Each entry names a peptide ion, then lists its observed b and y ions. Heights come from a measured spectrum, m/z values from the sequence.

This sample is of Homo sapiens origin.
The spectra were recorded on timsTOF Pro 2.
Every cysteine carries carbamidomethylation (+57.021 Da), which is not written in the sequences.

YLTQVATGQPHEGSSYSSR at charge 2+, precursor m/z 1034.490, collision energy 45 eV
506.26 63 b4
605.33 28 b5
743.33 78 y7
777.41 100 b7
872.37 34 y8
962.49 78 b9
1106.49 76 y10
1291.57 37 y12
1392.61 25 y13
1463.65 50 y14

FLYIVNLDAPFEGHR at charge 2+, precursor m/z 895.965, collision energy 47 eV
261.16 49 b2
424.22 100 b3
537.31 41 b4
742.36 53 y6
813.40 29 y7
928.43 29 y8
1041.51 5 y9
1155.55 22 y10
1254.62 27 y11
1367.71 12 y12

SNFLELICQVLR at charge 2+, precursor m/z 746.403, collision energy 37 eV
349.15 56 b3
387.27 95 y3
515.33 80 y4
591.28 90 b5
675.36 47 y5
704.36 64 b6
788.44 100 y6
901.53 51 y7
1030.57 56 y8
1143.66 44 y9

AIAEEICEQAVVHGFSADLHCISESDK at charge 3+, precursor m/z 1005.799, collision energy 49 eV
349.17 19 y3
478.21 68 y4
514.25 81 b5
544.76 93 y9²⁺
565.25 68 y5
627.33 42 b6
678.33 75 y6
783.35 82 y14²⁺
787.37 15 b7
838.36 39 y7
851.88 49 y15²⁺
901.41 66 y16²⁺
950.95 91 y17²⁺
975.42 28 y8
1020.99 49 b19²⁺
1050.49 100 y19²⁺
1088.50 52 y9
1089.52 39 b20²⁺
1115.02 68 y20²⁺
1195.03 65 y21²⁺
1251.57 54 y22²⁺
1316.09 72 y23²⁺
1416.13 55 y25²⁺
1565.69 13 y14

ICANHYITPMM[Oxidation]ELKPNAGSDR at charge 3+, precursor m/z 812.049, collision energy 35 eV
459.20 83 b4
596.26 100 b5
716.33 54 y7
731.34 37 y13²⁺
739.32 14 b12²⁺
759.32 42 b6
781.87 73 y14²⁺
844.43 66 y8
957.51 48 y9
973.46 37 b8

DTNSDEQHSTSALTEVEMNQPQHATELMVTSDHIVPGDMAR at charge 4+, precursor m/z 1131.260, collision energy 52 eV
377.20 74 y3
498.26 81 y9²⁺
599.29 53 y11²⁺
646.30 65 y6
649.81 100 y12²⁺
693.79 72 b13²⁺
744.32 53 b14²⁺
745.37 50 y7
790.28 33 b7
858.45 65 y8
927.34 38 b8
1115.42 36 b10
1153.06 66 y21²⁺
1273.49 22 b12

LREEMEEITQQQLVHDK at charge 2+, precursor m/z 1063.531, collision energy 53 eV
399.20 50 y3
399.24 67 b3
498.27 76 y4
528.28 68 b4
788.36 60 b6
867.47 77 y7
917.40 100 b7
995.53 98 y8
1030.49 74 b8
1096.57 36 y9
1131.54 56 b9
1209.66 73 y10
1515.71 73 b12

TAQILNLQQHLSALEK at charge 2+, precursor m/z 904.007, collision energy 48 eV
301.15 49 b3
414.23 56 b4
527.32 24 b5
547.31 41 y5
660.39 100 y6
754.45 39 b7
925.51 45 y8
1280.70 25 y11

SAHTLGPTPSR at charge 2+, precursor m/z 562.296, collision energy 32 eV
296.14 24 b3
359.20 40 y3
397.18 62 b4
510.27 62 b5
557.30 53 y5
567.29 19 b6
614.33 88 y6
727.41 82 y7
828.46 100 y8
965.52 66 y9

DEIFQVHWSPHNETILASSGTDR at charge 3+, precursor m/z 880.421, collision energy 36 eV
358.16 46 b3
505.23 40 b4
622.28 69 y6
688.82 45 b11²⁺
693.32 57 y7
732.36 41 b6
745.84 40 b12²⁺
749.37 68 y14²⁺
792.88 63 y15²⁺
806.40 49 y8
810.37 100 b13²⁺
860.89 23 b14²⁺
869.42 21 b7
917.43 42 b15²⁺
919.48 49 y9
954.45 32 y17²⁺
973.97 62 b16²⁺
1009.49 77 b17²⁺
1020.53 35 y10
1055.49 36 b8
1141.55 39 y20²⁺
1142.53 27 b9
1263.62 49 y12